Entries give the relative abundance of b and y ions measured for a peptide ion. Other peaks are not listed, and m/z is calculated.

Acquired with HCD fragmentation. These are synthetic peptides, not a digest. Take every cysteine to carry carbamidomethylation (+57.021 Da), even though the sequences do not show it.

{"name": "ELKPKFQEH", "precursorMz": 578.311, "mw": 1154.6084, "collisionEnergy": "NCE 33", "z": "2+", "mz": [785.394, 156.077, 457.248, 560.246, 913.489, 688.341, 285.119, 393.201, 413.178], "rel_int": [10000, 6270, 2417, 1754, 1359, 1034, 818, 623, 623], "assignment": ["y6", "y1", "y7²⁺", "y4", "y7", "y5", "y2", "y6²⁺", "y3"]}

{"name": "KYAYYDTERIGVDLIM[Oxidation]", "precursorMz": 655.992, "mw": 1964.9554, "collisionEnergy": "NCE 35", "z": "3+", "mz": [166.053, 787.878, 279.137, 844.420, 292.166, 363.203, 526.266, 652.320, 689.329, 804.356, 730.364, 680.830, 595.777, 900.962, 919.438, 392.221], "rel_int": [10000, 3311, 1299, 847, 485, 361, 359, 228, 165, 152, 144, 133, 121, 118, 63, 37], "assignment": ["y1", "b13²⁺", "y2", "b14²⁺", "b2", "b3", "b4", "b10²⁺", "b5", "b6", "b12²⁺", "b11²⁺", "b9²⁺", "b15²⁺", "y15²⁺", "y3"]}

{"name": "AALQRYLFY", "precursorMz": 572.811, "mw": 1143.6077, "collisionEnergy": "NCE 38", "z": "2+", "mz": [182.081, 816.473, 703.389, 540.325, 329.150, 889.457, 1002.541, 143.081, 761.398, 963.541, 1073.578, 270.666, 256.166, 384.224, 352.198, 501.774, 408.740], "rel_int": [10000, 5796, 5547, 5420, 4609, 3867, 3430, 2239, 1937, 1603, 771, 540, 539, 276, 243, 71, 57], "assignment": ["y1", "b7", "b6", "b5", "y2", "y6", "y7", "b2", "y5", "b8", "y8", "b5²⁺", "b3", "b4", "b6²⁺", "y7²⁺", "b7²⁺"]}

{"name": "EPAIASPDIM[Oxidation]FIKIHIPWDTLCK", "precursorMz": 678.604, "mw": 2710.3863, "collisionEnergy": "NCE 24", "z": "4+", "mz": [767.731, 715.373, 744.051, 715.041, 460.221, 919.434, 829.104, 896.987, 1072.058, 644.348, 909.476, 805.425, 840.445, 521.275, 516.763, 636.302, 705.882, 1151.092, 298.140, 894.457, 147.113, 1032.518, 307.143, 482.261, 598.327], "rel_int": [10000, 7617, 6143, 5913, 4250, 3137, 800, 608, 572, 504, 471, 452, 399, 391, 386, 320, 248, 239, 231, 228, 210, 177, 172, 169, 164], "assignment": ["y19³⁺", "b13²⁺", "y18³⁺", "y17³⁺", "y7²⁺", "y7", "y21³⁺", "b16²⁺", "y17²⁺", "y15³⁺", "y14²⁺", "y20³⁺", "b15²⁺", "y4", "y8²⁺", "y5", "y11²⁺", "y19²⁺", "b3", "b9", "y1", "y8", "y2", "b5", "b16³⁺"]}

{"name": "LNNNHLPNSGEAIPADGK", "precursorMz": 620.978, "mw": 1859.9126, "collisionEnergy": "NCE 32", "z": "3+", "mz": [487.251, 706.363, 671.372, 204.134, 319.161, 600.335, 593.279, 1261.592, 244.129, 595.781, 857.436, 390.198, 1155.564, 228.134, 800.415, 944.468, 631.300, 578.286, 917.459, 1061.512, 1190.555, 502.749, 531.260, 817.400, 874.422, 459.233, 1374.676, 1004.491, 1058.511, 147.113], "rel_int": [10000, 2092, 1464, 1296, 1250, 1216, 1174, 963, 660, 584, 563, 538, 492, 482, 444, 394, 369, 350, 333, 292, 270, 242, 142, 130, 125, 119, 117, 101, 93, 64], "assignment": ["y5", "b6", "y7", "y2", "y3", "y6", "b5", "b12", "y5²⁺", "b11²⁺", "y9", "y4", "y12", "b2", "y8", "y10", "b12²⁺", "y12²⁺", "b8", "b10", "b11", "b9²⁺", "b10²⁺", "y16²⁺", "y17²⁺", "b8²⁺", "b13", "b9", "y11", "y1"]}

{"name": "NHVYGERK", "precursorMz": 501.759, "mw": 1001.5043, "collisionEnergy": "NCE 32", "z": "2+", "mz": [252.109, 652.341, 751.410, 351.178, 444.738, 489.278, 147.113, 303.214, 428.707, 514.241, 432.257, 888.469, 700.305], "rel_int": [10000, 8120, 7480, 3433, 3193, 1868, 1632, 539, 376, 289, 274, 145, 133], "assignment": ["b2", "y5", "y6", "b3", "y7²⁺", "y4", "y1", "y2", "b7²⁺", "b4", "y3", "y7", "b6"]}

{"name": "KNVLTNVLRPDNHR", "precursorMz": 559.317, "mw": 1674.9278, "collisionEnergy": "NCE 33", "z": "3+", "mz": [774.424, 667.868, 175.119, 717.402, 611.326, 426.221, 638.300, 560.802, 454.246, 342.214, 503.781, 312.178, 397.704, 751.415, 625.864, 455.298], "rel_int": [10000, 6039, 5772, 5661, 3428, 2737, 1155, 686, 544, 537, 342, 337, 216, 203, 170, 139], "assignment": ["y13²⁺", "y11²⁺", "y1", "y12²⁺", "y10²⁺", "y3", "y5", "y9²⁺", "y7²⁺", "b3", "y8²⁺", "y2", "y6²⁺", "b13²⁺", "b11²⁺", "b4"]}

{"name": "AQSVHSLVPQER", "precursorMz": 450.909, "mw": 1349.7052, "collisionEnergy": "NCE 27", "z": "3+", "mz": [529.273, 265.140, 576.312, 483.262, 723.378, 200.103, 828.457, 628.341, 432.220, 741.425, 822.447, 524.283, 640.341, 175.119, 610.294, 304.162, 362.193, 305.651, 523.262, 532.796, 965.516, 314.674, 287.135, 262.135, 411.727, 386.203], "rel_int": [10000, 3618, 2761, 2264, 1384, 1260, 1201, 1048, 707, 570, 440, 415, 402, 386, 372, 313, 273, 220, 201, 175, 174, 156, 122, 73, 70, 22], "assignment": ["y4", "y4²⁺", "y10²⁺", "y8²⁺", "b7", "b2", "y7", "y5", "y3", "y6", "b8", "b10²⁺", "y11²⁺", "y1", "b6", "y2", "b7²⁺", "b6²⁺", "b5", "y9²⁺", "y8", "y5²⁺", "b3", "b5²⁺", "b8²⁺", "b4"]}

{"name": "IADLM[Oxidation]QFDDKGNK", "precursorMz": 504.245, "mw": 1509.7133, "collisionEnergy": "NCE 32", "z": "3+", "mz": [699.322, 663.803, 549.748, 823.394, 606.290, 185.128, 300.155, 951.453, 676.326, 446.272, 318.177, 561.299, 147.113, 1098.488, 261.156, 476.230, 281.153, 597.279, 223.640, 560.275, 413.239, 1065.456, 688.333, 338.667, 412.201], "rel_int": [10000, 7163, 5864, 5830, 5093, 4568, 4316, 4275, 4170, 3394, 3267, 2532, 1578, 1542, 656, 616, 539, 361, 238, 234, 206, 145, 141, 129, 125], "assignment": ["y12²⁺", "y11²⁺", "y9²⁺", "y7", "y10²⁺", "b2", "b3", "y8", "y6", "y4", "y3", "y5", "y1", "y9", "y2", "y8²⁺", "y5²⁺", "b10²⁺", "y4²⁺", "b5", "b4", "b9", "b6", "y6²⁺", "y7²⁺"]}

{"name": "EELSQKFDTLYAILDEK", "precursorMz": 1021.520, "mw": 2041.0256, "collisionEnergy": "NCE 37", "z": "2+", "mz": [259.092, 276.155, 504.266, 391.182, 147.113, 617.350, 688.388, 372.177, 851.451, 1327.678, 1180.610, 1191.589, 862.430, 1065.583, 715.362, 964.535, 1078.505, 977.457, 1455.773, 1425.690, 596.298, 728.390, 539.756, 792.419, 713.348], "rel_int": [10000, 7764, 6655, 6567, 3801, 2778, 2686, 2236, 1813, 977, 939, 935, 734, 691, 684, 565, 539, 517, 356, 284, 270, 223, 221, 176, 101], "assignment": ["b2", "y2", "y4", "y3", "y1", "y5", "y6", "b3", "y7", "y11", "y10", "b10", "b7", "y9", "b6", "y8", "b9", "b8", "y12", "b12", "b10²⁺", "y12²⁺", "b9²⁺", "y13²⁺", "b12²⁺"]}